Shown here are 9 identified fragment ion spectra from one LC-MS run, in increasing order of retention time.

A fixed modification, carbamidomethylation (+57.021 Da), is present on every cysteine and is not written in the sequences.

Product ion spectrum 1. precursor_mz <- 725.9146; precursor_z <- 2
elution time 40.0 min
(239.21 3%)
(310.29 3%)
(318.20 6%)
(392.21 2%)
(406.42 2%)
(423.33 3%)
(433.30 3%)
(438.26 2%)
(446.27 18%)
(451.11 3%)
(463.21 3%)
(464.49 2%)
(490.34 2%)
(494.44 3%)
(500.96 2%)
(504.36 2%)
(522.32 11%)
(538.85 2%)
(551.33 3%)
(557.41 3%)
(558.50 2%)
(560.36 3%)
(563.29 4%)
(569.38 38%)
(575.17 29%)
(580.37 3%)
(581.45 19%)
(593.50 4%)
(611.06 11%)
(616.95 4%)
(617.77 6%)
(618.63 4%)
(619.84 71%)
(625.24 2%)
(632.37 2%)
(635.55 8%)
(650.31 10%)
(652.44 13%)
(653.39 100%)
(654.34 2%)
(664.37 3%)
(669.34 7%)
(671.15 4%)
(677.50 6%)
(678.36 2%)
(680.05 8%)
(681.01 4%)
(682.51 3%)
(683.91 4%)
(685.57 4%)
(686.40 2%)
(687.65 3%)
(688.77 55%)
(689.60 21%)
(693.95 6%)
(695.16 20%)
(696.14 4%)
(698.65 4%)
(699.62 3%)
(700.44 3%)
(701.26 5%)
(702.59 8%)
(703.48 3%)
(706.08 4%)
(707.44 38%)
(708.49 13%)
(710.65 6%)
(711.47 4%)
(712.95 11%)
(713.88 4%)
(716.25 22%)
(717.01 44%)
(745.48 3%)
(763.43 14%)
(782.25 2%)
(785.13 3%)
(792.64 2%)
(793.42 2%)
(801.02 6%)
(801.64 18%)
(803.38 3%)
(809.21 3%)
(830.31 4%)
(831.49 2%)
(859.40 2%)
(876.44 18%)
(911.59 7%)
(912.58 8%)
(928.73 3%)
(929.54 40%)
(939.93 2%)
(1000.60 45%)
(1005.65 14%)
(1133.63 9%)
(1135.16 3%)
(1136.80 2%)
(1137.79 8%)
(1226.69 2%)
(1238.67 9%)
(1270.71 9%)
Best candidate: IVTHAQLLEQHR(+6.02) (very high)
Molecular formula: C57[13C]6H105N21O18; Error: -0.1 ppm; Intensity explained: 45%; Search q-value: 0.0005; Protein's organism: Mus musculus
Fragment ions: 619.84 = y10++ | 1000.60 = y8 | 717.01 = precursor-H2O++ | 929.54 = y7 | 569.38 = y9++ | 575.17 = y4 | 446.27 = y3 | 801.64 = y6 | 876.44 = b8 | 1005.65 = b9 | 763.43 = b7 | 611.06 = y10-H2O++ | 522.32 = b5 | 650.31 = b6 | 1270.71 = b11 | 1133.63 = b10 | 1238.67 = y10 | 912.58 = y7-NH3 | 911.59 = y7-H2O | 318.20 = y2 | 423.33 = a4 | 433.30 = b4-H2O | 745.48 = b7-H2O | 632.37 = b6-H2O | 504.36 = b5-H2O

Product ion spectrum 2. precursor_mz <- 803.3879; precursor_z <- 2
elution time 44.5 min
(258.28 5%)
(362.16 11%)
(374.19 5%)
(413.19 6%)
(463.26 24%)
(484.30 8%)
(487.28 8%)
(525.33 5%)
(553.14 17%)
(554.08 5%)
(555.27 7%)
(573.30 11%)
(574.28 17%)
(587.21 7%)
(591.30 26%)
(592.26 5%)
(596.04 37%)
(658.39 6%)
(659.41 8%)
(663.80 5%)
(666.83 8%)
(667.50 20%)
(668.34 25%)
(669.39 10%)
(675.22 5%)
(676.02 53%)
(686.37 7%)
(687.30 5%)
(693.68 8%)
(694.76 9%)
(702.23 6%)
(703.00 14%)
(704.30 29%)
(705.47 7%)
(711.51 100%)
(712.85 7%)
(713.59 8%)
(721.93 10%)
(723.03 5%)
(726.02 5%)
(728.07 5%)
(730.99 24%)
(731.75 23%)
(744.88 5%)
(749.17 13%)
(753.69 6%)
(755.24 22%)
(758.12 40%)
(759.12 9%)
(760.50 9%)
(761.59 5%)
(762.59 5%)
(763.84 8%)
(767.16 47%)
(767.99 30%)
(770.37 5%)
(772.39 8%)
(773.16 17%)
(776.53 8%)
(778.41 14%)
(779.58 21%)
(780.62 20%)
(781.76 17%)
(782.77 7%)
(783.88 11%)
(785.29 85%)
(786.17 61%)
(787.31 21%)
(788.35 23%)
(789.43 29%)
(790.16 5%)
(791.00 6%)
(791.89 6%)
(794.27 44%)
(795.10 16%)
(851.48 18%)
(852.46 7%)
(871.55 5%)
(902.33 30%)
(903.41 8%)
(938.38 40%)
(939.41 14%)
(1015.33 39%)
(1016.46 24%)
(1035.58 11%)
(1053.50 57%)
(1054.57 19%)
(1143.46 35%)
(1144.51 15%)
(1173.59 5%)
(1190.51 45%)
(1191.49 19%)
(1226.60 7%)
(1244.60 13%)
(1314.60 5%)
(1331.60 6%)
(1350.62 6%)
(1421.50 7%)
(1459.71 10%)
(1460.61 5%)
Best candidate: AIACHDSFIQTSQK (very high)
Molecular formula: C68H108N20O23S; Error: -0.3 ppm; Intensity explained: 53%; Protein's organism: Mus musculus; Termini: one end was not made by the enzyme
Fragment ions: 711.51 = y12++ | 1053.50 = y9 | 676.02 = y11++ | 1190.51 = y10 | 794.27 = precursor-H2O++ | 938.38 = y8 | 1015.33 = b9 | 596.04 = y10++ | 1143.46 = b10 | 902.33 = b8 | 704.30 = y6 | 591.30 = y5 | 668.34 = b6 | 1016.46 = b9 isotope | 463.26 = y4 | 755.24 = b7 | 1191.49 = y10 isotope | 1054.57 = y9 isotope | 851.48 = y7 | 553.14 = b5 | 574.28 = y5-NH3 | 1144.51 = b10 isotope | 939.41 = y8 isotope | 1244.60 = b11 | 573.30 = y5-H2O | 362.16 = y3 | 669.39 = b6 isotope | 1459.71 = b13 | 903.41 = b8 isotope | 1421.50 = y12 | 686.37 = y6-H2O | 1226.60 = b11-H2O | 852.46 = y7 isotope | 705.47 = y6 isotope | 1350.62 = y11 | 1331.60 = b12 | 1314.60 = b12-NH3 | 525.33 = a5 | 554.08 = b5 isotope | 1460.61 = b13 isotope | 592.26 = y5 isotope | 1173.59 = y10-NH3

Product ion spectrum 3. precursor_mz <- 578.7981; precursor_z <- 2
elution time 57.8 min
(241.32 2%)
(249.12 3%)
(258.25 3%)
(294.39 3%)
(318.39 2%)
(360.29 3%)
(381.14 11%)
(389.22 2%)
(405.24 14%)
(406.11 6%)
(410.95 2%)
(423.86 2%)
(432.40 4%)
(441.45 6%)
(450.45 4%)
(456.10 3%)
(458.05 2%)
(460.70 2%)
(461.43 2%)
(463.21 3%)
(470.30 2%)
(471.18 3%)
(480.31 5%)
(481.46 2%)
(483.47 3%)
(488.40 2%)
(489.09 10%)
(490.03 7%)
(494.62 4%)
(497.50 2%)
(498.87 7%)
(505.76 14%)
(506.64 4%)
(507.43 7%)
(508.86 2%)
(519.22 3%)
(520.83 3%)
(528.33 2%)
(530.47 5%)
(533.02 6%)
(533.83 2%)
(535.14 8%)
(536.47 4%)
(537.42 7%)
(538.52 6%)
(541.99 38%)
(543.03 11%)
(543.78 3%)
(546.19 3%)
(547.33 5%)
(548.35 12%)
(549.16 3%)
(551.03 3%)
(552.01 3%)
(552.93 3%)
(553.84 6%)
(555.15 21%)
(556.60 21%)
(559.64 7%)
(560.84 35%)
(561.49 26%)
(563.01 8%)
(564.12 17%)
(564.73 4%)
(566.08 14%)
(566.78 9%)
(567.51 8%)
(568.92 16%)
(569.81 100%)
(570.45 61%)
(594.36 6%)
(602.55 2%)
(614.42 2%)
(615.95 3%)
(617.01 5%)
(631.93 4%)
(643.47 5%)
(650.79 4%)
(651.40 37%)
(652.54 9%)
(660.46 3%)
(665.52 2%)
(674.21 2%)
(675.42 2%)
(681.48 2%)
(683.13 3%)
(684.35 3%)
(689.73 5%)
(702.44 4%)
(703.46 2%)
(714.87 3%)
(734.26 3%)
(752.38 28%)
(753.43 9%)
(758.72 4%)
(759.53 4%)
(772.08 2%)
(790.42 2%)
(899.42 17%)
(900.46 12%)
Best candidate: CPFTGNVSIR(+6.02) (very high)
Molecular formula: C43[13C]6H79N15O15S; Error: +1.2 ppm; Intensity explained: 32%; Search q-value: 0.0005
Fragment ions: 569.81 = precursor-H2O++ | 651.40 = y6 | 752.38 = y7 | 899.42 = y8 | 405.24 = b3 | 900.46 = y8 isotope | 381.14 = y3 | 652.54 = y6 isotope | 753.43 = y7 isotope | 535.14 = a5 | 563.01 = b5 | 594.36 = y5 | 480.31 = y4 | 481.46 = y4 isotope

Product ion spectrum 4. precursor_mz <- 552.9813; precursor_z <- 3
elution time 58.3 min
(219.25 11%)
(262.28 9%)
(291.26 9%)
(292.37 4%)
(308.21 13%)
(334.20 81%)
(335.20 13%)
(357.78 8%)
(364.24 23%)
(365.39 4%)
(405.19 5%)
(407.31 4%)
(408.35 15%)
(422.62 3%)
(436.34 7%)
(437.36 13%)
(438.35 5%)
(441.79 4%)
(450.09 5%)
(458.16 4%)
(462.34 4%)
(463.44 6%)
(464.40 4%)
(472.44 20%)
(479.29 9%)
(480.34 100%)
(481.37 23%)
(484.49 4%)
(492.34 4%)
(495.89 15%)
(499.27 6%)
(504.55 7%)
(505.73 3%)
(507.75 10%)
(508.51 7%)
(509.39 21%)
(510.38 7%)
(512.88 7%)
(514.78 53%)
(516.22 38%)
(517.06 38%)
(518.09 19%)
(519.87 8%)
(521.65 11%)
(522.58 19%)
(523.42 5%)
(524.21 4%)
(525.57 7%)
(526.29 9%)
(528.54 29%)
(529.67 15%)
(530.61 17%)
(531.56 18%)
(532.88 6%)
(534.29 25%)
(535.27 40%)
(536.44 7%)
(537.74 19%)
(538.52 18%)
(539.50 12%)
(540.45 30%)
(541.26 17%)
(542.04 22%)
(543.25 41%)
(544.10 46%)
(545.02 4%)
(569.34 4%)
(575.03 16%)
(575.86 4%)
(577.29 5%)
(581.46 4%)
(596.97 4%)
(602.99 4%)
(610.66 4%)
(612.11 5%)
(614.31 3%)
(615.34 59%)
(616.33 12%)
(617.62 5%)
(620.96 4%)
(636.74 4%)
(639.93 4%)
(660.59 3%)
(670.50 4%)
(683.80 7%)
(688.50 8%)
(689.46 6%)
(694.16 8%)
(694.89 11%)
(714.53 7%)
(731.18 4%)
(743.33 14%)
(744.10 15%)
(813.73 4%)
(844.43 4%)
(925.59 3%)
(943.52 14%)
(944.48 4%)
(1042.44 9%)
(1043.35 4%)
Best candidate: DGPPHQVLVVPLHSR(+6.02) (high)
Molecular formula: C68[13C]6H119N23O20; Error: +1.1 ppm; Intensity explained: 18%; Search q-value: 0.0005; Protein's organism: Mus musculus
Fragment ions: 615.34 = y5 | 514.78 = y14+++ | 472.44 = b9++ | 495.89 = y13+++ | 943.52 = b9 | 743.33 = y13++ | 616.33 = y5 isotope | 521.65 = b10++ | 1042.44 = b10 | 714.53 = y6 | 405.19 = y3 | 844.43 = b8 | 944.48 = b9 isotope | 1043.35 = b10 isotope | 407.31 = y7++ | 614.31 = b6-H2O

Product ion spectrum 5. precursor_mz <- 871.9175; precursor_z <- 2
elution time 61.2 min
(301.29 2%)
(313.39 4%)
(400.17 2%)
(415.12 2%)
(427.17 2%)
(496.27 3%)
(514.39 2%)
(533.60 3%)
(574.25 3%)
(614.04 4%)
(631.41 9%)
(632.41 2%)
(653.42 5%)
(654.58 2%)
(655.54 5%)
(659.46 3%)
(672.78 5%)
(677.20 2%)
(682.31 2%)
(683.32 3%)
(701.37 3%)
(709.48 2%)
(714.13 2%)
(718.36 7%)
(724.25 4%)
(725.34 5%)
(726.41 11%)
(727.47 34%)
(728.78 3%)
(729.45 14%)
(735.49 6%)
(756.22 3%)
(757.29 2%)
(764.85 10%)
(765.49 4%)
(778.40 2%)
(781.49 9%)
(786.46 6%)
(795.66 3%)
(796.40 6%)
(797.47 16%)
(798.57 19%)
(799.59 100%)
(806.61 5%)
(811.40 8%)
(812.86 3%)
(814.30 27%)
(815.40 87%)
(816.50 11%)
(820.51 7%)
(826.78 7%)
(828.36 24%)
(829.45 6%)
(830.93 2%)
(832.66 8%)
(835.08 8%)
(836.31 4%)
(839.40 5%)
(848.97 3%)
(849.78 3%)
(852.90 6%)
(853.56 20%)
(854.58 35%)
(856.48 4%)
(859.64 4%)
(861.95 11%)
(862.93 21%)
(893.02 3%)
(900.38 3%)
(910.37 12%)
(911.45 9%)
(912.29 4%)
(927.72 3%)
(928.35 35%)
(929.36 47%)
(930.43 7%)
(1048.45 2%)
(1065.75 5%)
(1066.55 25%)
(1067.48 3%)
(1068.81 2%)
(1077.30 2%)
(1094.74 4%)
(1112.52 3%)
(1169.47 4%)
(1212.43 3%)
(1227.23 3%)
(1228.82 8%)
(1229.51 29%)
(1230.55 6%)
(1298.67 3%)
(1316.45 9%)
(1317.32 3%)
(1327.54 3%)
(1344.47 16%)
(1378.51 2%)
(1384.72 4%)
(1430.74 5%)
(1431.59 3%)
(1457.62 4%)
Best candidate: LTALDYHNPSGFNCK(+6.02) (very high)
Molecular formula: C70[13C]6H113N21O24S; Error: +0.9 ppm; Intensity explained: 47%; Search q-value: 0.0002; Protein's organism: Mus musculus
Fragment ions: 815.40 = y7 | 929.36 = y8 | 928.35 = b8 | 1229.51 = y10 | 814.30 = b7 | 1066.55 = y9 | 862.93 = precursor-H2O++ | 1344.47 = y11 | 729.45 = y12++ | 910.37 = b8-H2O | 816.50 = y7 isotope | 764.85 = y13++ | 631.41 = y5 | 1316.45 = b12 | 911.45 = b8-H2O isotope | 930.43 = y8 isotope | 718.36 = y6 | 796.40 = b7-H2O | 1230.55 = y10 isotope | 672.78 = y11++ | 1430.74 = b13 | 1457.62 = y12 | 1169.47 = b11 | 1317.32 = b12 isotope | 1431.59 = b13 isotope | 496.27 = b5-H2O | 1112.52 = b10 | 1327.54 = y11-NH3 | 1067.48 = y9 isotope | 900.38 = a8 | 574.25 = y4 | 1212.43 = y10-NH3 | 427.17 = y3 | 1048.45 = y9-H2O | 677.20 = b6 | 632.41 = y5 isotope

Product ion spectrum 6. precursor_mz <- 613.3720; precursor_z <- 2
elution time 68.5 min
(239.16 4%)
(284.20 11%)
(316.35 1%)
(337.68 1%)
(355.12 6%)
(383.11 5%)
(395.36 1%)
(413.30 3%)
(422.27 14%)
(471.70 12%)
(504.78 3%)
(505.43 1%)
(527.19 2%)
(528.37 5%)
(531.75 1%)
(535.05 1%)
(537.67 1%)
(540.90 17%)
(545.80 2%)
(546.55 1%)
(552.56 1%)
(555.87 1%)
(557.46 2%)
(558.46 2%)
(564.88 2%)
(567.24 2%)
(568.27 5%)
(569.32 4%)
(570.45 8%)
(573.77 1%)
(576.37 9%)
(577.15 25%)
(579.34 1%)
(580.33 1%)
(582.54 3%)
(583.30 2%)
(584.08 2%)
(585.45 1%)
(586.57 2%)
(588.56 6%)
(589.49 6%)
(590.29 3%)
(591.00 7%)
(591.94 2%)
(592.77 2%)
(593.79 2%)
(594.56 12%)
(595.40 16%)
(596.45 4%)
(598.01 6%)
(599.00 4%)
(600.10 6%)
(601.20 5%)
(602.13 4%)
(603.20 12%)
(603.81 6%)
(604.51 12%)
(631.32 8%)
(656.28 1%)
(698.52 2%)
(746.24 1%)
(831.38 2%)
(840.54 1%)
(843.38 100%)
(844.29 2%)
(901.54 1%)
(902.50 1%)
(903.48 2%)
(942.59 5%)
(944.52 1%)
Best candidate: GLLVPDHVITR(+6.02) (very high)
Molecular formula: C49[13C]6H94N16O15; Error: +0.7 ppm; Intensity explained: 54%; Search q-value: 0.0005; Protein's organism: Mus musculus
Fragment ions: 843.38 = y7 | 577.15 = b6-H2O | 595.40 = b6 | 422.27 = y7++ | 471.70 = y8++ | 604.51 = precursor-H2O++ | 284.20 = b3 | 631.32 = y5 | 355.12 = a4 | 383.11 = b4 | 942.59 = y8 | 528.37 = y9++ | 596.45 = b6 isotope | 844.29 = y7 isotope

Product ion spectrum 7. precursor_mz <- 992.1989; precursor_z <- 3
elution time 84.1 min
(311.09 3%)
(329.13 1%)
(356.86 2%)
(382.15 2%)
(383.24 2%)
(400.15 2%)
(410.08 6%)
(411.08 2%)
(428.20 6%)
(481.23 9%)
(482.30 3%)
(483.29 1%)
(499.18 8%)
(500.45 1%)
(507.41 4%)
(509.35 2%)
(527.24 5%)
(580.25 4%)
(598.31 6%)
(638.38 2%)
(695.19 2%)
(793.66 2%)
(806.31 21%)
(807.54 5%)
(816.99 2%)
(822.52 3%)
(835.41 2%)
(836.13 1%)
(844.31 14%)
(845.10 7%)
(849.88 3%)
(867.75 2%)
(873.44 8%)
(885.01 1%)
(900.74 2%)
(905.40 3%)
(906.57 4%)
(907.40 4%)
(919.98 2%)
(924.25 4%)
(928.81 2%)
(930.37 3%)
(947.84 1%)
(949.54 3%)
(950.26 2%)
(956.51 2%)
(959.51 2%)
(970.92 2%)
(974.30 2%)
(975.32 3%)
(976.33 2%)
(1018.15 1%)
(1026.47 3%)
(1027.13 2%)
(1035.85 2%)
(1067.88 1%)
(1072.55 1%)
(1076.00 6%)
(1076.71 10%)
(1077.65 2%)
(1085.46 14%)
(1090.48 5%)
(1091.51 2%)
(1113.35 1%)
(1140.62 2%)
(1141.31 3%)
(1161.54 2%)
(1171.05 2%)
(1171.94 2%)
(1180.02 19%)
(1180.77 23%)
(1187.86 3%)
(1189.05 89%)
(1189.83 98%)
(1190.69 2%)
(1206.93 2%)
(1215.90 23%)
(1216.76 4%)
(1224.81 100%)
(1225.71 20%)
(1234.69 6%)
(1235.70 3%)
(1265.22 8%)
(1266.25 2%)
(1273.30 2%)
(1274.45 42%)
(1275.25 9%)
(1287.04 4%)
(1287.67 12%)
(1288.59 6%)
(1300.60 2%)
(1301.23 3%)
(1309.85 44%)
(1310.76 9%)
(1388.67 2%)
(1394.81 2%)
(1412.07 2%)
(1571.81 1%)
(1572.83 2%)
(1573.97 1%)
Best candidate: VSAVAVAPTSVHSSVGHTPIATVPAMPQEK(+6.02) (very high)
Molecular formula: C124[13C]6H214N36O41S; Error: +2.0 ppm; Intensity explained: 53%; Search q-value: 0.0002; Protein's organism: Mus musculus
Fragment ions: 1224.81 = y24++ | 1189.05 = y23++ | 1309.85 = y26++ | 1274.45 = y25++ | 1215.90 = y24-H2O++ or y24-NH3++ | 806.31 = y7 | 1180.02 = y23-H2O++ | 844.31 = b18++ | 1085.46 = b23++ | 1287.67 = y12 | 598.31 = b7 | 1288.59 = y12 isotope | 1234.69 = b26++ | 428.20 = b5 | 527.24 = b6 | 580.25 = b7-H2O | 507.41 = y4 | 905.40 = y8 | 949.54 = b20++ | 1140.62 = y22++ | 1388.67 = y13

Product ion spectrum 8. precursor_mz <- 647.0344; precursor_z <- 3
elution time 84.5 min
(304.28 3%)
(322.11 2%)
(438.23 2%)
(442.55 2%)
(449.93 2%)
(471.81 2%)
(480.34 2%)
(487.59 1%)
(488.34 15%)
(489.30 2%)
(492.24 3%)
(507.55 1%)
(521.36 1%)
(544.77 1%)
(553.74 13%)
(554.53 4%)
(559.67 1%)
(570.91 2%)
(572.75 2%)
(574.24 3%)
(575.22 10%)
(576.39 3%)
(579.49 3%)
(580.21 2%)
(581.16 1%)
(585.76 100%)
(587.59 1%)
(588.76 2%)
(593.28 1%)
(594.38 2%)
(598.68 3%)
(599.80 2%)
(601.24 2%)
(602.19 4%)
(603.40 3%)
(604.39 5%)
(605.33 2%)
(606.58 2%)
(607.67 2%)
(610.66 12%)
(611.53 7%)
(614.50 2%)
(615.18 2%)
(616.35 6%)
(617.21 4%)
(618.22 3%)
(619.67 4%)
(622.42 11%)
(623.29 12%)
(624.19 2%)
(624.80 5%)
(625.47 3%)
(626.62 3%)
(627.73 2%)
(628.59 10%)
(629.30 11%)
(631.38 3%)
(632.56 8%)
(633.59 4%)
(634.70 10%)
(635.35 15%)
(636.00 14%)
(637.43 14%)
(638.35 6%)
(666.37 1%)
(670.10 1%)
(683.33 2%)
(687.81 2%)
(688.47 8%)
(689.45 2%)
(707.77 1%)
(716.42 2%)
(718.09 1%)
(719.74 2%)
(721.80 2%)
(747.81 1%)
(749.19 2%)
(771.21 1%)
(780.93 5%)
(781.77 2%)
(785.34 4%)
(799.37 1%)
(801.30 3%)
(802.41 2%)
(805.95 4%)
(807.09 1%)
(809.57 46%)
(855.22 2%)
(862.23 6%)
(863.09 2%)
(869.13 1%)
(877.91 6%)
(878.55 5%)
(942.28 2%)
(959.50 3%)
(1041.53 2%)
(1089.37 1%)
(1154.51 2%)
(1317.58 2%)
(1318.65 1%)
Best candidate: ALHGEQYLELYK(+6.02)PLPR(+6.02) (very high)
Molecular formula: C78[13C]12H139N23O24; Error: +2.5 ppm; Intensity explained: 42%; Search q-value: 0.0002; Protein's organism: Mus musculus
Fragment ions: 585.76 = y14+++ | 809.57 = y13++ | 488.34 = y4 | 636.00 = b6 | 622.42 = y5 | 877.91 = y14++ | 604.39 = y5-H2O | 780.93 = y12++ | 322.11 = b3 | 716.42 = y11++ | 1317.58 = b11 | 1154.51 = b10 | 570.91 = y9++ | 1041.53 = b9 | 489.30 = y4 isotope | 605.33 = y5-H2O isotope | 1318.65 = b11 isotope

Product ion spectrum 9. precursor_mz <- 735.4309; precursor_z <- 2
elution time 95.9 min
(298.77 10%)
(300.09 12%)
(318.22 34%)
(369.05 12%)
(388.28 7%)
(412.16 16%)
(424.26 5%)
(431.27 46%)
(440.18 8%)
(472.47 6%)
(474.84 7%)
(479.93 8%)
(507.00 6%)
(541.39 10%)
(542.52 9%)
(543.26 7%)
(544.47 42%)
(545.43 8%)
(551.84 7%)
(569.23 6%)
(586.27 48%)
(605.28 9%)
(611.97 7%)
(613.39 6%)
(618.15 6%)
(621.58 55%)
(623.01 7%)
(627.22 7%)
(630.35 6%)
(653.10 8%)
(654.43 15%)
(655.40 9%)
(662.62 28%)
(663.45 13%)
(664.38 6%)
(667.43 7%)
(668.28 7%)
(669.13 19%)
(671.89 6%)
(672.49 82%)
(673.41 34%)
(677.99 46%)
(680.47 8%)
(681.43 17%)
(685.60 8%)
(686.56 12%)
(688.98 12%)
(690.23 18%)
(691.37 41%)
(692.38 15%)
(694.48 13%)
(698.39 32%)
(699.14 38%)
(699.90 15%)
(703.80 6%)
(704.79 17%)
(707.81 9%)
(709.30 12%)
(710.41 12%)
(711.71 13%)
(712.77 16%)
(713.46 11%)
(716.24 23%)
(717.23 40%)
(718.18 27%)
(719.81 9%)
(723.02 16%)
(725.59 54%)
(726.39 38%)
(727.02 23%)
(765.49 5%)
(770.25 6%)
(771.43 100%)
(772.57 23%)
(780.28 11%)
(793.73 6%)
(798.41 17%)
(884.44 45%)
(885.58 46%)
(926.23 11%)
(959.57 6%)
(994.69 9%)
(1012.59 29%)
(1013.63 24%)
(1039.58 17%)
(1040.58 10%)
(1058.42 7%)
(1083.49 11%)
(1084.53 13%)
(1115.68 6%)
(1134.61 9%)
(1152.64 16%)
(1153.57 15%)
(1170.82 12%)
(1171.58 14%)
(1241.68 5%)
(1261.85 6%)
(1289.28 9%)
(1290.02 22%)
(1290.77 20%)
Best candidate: DLASAQLVQILHR(+6.02) (very high)
Molecular formula: C58[13C]6H110N20O19; Error: +1.0 ppm; Intensity explained: 46%; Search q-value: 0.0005
Fragment ions: 771.43 = y6 | 672.49 = y5 | 621.58 = y11++ | 586.27 = b6 | 431.27 = y3 | 677.99 = y12++ | 884.44 = y7 | 544.47 = y4 | 699.14 = b7 | 318.22 = y2 | 673.41 = y5 isotope | 1012.59 = y8 | 772.57 = y6 isotope | 1039.58 = b10 | 798.41 = b8 | 681.43 = b7-H2O | 1152.64 = b11 | 654.43 = y5-H2O | 1153.57 = b11 isotope | 300.09 = b3 | 1170.82 = y10 | 369.05 = b4-H2O | 1083.49 = y9 | 1040.58 = b10 isotope | 655.40 = y5-H2O isotope | 1134.61 = b11-H2O | 440.18 = b5-H2O | 545.43 = y4 isotope | 569.23 = b6-NH3 | 507.00 = y8++ | 1241.68 = y11

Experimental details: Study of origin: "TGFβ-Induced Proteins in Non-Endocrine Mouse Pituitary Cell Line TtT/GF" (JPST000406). The sample is from Mus musculus. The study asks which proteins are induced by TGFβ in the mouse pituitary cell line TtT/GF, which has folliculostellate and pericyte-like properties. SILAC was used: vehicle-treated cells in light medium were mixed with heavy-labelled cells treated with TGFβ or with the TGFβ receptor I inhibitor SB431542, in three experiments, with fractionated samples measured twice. Conditions of this sample: strain: TtT/GF; material: cultured cells; silac mix: vehicle (light) and TGFβ (heavy); fraction: fraction 16. Proteolytic enzyme: trypsin. Recorded on LTQ Orbitrap. Fragments were measured at unit resolution, so match them within 0.5 m/z.